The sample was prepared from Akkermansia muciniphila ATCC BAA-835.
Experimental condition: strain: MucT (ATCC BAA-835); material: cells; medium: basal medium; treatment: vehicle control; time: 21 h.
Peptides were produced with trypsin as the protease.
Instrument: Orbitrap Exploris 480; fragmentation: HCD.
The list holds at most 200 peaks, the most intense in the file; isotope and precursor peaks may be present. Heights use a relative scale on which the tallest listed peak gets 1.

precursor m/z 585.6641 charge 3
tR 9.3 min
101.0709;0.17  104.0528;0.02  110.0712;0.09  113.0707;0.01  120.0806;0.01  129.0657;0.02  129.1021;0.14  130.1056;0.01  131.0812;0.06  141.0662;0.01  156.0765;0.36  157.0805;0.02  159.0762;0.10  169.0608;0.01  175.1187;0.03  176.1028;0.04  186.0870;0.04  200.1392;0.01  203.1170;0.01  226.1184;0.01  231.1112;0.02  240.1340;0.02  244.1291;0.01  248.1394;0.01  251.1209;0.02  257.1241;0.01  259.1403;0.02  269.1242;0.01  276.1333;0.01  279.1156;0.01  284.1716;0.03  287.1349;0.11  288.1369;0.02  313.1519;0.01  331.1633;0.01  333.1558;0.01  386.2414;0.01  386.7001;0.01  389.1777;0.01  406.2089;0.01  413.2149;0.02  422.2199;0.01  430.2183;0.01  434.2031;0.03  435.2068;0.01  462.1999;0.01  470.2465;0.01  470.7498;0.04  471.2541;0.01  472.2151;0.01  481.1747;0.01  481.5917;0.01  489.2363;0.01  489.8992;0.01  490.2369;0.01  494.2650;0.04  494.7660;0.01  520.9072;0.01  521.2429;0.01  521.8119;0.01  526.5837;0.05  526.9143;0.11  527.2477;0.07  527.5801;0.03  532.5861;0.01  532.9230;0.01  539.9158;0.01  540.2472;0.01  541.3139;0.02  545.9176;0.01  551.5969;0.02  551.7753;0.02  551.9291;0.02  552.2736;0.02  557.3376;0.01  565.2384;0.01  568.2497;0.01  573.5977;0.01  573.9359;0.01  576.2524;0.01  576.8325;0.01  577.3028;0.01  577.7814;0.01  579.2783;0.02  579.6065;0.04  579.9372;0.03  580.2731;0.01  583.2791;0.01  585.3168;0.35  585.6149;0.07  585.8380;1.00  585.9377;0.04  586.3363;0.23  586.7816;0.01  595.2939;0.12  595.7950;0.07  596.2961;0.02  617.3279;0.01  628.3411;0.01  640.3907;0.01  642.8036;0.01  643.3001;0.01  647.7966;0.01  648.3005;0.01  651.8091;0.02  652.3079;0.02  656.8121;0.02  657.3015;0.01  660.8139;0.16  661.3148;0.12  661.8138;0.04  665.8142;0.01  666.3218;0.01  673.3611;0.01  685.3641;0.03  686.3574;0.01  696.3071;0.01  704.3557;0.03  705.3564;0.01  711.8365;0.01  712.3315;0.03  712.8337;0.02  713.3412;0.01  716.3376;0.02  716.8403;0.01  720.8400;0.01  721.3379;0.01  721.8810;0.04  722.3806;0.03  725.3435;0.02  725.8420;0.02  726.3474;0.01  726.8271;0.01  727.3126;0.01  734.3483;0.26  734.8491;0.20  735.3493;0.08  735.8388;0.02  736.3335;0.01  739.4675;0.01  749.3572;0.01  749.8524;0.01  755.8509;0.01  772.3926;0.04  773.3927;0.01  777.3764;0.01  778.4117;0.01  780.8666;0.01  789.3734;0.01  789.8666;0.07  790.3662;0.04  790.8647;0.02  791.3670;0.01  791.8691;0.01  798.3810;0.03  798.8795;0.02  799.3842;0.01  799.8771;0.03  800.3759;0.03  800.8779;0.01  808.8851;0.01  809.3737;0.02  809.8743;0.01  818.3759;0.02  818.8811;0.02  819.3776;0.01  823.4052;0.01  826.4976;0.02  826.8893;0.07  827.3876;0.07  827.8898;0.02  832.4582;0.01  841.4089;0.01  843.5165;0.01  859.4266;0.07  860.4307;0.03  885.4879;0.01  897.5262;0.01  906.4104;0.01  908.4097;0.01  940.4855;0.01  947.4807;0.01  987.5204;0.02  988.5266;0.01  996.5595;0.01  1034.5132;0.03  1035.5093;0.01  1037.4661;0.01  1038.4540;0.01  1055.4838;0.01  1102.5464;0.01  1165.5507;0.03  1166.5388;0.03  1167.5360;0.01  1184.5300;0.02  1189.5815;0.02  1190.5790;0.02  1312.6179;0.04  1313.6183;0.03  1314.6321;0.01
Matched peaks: imm(Q) 101.0709 | imm(H) 110.0712 | y12^2 721.8810 | y1 175.1187 | y12^2 iso1 722.3806 | b2 200.1392 | y11^2 673.3611 | y12^3 481.5917 | y13^2 778.4117
Best hit: AKIPHEVLNAKNHQR, 0.85; else none of these, 0.15
Chemical formula: C76H127N27O21
Monoisotopic mass: 1753.9700 Da
Mass error: +0.3 ppm
Matched intensity: 6%
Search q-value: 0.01
Species: Akkermansia muciniphila
Stretches of unproven order: A1-K2, H5-Q14